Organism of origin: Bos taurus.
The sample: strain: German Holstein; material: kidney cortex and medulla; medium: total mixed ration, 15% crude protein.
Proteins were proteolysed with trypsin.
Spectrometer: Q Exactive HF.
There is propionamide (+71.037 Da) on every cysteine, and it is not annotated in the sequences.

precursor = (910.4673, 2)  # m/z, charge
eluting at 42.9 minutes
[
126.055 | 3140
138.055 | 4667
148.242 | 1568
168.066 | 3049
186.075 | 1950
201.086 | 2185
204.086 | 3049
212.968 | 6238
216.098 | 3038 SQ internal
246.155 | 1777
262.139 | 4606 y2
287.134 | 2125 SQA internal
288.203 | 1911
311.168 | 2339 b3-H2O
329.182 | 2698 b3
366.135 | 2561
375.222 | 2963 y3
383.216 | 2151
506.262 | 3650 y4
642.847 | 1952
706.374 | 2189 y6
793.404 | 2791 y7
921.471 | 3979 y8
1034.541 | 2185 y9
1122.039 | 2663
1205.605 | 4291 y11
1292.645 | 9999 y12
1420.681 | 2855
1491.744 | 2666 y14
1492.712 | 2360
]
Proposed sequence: ISQAQSGNIQSTVMLDK 99%
PTMs: none | Intensity explained: 53% | From protein: Signal transducer and activator of transcription (STAT1, A0A3Q1ME65) | Location: 190-206